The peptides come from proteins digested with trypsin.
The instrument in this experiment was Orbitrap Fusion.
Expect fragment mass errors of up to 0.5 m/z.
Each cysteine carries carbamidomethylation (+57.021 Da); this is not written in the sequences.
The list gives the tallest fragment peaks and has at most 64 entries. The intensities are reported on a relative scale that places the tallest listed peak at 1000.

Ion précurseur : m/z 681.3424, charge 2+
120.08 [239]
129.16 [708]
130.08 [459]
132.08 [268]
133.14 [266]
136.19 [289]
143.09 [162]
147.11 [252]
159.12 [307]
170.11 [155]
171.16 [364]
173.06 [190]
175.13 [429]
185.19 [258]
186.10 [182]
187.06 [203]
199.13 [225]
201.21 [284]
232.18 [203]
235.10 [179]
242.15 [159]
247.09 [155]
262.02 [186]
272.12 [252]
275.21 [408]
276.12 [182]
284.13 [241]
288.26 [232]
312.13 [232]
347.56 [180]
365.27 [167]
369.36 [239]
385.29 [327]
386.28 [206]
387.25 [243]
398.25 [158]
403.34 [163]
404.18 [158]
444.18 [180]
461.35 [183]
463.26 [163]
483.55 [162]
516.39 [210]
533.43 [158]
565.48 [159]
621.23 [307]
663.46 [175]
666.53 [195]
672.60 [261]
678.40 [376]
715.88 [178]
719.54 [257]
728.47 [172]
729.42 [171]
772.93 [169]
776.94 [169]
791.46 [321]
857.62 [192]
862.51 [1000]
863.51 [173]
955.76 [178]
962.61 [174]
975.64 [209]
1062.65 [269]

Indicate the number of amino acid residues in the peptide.
12 residues in total.

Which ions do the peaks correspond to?
y1-H2O (129.16); a2 (143.09); y1 (147.11); b2 (171.16); y2 (275.21); y3-H2O (385.29); b4 (387.25); y3 (403.34); b7-H2O (666.53); p-H2O++ (672.60); y5 (678.40); y6 (791.46); y7 (862.51); y7 iso1 (863.51); y8 (975.64); y9 (1062.65)

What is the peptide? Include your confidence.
{"LGESIAICDQQK": 0.99}

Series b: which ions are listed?
b2 and b4.

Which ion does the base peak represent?
Peak m/z 862.51 -> y7: the last 7 residues (AICDQQK), charge 1+.

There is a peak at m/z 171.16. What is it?
m/z 171.16, ion b2, the first 2 residues (LG), charge 1+.

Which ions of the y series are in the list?
y1, y2, y3, y5, y6, y7, y8 and y9.